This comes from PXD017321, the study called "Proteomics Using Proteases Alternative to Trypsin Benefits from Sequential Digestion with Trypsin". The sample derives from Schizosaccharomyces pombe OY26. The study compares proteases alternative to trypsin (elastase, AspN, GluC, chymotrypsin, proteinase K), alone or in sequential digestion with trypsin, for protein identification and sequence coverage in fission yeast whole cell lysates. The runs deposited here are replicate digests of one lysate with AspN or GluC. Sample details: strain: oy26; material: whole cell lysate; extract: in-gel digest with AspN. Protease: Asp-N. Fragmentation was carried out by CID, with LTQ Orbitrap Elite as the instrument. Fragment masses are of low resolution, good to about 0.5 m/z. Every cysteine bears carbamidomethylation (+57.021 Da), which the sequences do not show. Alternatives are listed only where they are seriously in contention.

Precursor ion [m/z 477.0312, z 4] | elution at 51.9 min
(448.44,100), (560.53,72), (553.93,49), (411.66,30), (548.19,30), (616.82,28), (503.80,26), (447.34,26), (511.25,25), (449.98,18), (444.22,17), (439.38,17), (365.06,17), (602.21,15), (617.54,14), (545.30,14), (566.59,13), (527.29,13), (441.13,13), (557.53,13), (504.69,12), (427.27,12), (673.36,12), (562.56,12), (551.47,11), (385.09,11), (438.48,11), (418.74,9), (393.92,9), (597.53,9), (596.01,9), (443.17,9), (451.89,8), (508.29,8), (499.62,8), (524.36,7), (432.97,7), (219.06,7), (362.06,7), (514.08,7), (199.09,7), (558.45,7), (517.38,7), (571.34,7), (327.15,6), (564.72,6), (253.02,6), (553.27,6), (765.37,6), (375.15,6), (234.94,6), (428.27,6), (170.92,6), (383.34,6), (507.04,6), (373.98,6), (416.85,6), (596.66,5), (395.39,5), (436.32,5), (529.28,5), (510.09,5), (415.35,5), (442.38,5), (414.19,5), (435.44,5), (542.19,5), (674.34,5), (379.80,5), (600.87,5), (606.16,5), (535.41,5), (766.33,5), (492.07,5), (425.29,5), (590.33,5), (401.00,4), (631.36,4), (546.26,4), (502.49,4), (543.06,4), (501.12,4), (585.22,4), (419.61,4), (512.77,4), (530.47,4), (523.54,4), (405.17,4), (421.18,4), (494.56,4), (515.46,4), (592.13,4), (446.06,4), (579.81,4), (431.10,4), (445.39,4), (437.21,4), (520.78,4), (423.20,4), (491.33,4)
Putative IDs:
* DMKGLKILIKAKGKCTT 99%
Calculated mass: 1904.0951 Da
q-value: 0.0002
Protein: Aconitate hydratase, mitochondrial (SPAC24C9.06c, O13966)
Order not fixed by the main ion series: D1-M2, G4-L5, I9-K10, A11-T17
Peak annotations:
375.15: b3
393.92: b7++
411.66: y11+++
503.80: y9++
511.25: y14+++
527.29: b5-H2O
545.30: b5
546.26: b5 iso1
553.93: y15+++
560.53: y10++
597.53: b11-H2O++ or y16+++
616.82: y11++
673.36: b6
674.34: b6 iso1
765.37: y7